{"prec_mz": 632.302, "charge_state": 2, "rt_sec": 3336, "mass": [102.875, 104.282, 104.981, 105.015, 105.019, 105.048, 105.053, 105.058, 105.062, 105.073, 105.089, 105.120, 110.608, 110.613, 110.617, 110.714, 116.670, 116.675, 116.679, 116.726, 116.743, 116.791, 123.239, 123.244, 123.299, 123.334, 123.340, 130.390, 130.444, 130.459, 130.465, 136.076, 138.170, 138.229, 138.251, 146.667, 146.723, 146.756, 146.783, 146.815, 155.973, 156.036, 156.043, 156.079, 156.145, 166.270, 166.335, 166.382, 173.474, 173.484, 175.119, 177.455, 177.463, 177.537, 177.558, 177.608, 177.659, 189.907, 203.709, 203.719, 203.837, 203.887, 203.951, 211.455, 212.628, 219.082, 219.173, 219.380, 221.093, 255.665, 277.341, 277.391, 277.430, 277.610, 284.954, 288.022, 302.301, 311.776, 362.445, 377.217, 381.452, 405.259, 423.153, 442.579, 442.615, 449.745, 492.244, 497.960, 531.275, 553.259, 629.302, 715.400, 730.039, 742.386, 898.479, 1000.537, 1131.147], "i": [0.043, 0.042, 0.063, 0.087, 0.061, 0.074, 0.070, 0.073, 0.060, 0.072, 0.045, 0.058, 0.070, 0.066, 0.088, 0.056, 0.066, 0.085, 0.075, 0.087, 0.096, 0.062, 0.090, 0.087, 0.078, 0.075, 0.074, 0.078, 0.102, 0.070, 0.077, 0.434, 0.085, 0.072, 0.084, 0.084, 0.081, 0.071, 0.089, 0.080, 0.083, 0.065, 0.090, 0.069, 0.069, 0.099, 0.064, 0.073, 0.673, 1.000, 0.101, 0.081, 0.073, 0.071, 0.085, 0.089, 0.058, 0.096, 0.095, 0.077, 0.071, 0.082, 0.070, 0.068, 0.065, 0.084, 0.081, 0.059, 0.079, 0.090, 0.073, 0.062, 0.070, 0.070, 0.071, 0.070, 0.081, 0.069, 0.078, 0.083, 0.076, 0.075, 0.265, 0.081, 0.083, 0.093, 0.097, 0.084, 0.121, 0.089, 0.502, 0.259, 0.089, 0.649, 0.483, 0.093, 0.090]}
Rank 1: DSYGVLHDTTR
Assignment confidence: 0.99
Mods: none
Explained intensity: 25%
Bond coverage: 8 of 10
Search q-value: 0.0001
Organism: Nitratidesulfovibrio vulgaris
Measured neutral mass: 1262.589 Da
Order taken from the database: D1-S2
Peaks accounted for: [(175.119, "y1"), (377.217, "y3"), (492.244, "y4"), (629.302, "y5"), (742.386, "y6"), (898.479, "y8"), (449.745, "y8²⁺"), (531.275, "y9²⁺"), (423.153, "b4"), (136.076, "immonium Y")]

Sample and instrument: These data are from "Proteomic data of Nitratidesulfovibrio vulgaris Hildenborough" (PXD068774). The sample analysed here came from Nitratidesulfovibrio vulgaris str. Hildenborough. Sample details: strain: Hildenborough DSM 644; material: whole cell pellet; treatment: no sulfamethoxazole; dose: 0 µM; medium: hydrogen, acetate, sulfate; time: day 31, late stationary phase; extract: tryptic digest of crude extract. The digesting enzyme was trypsin. Instrument: Orbitrap Fusion, HCD.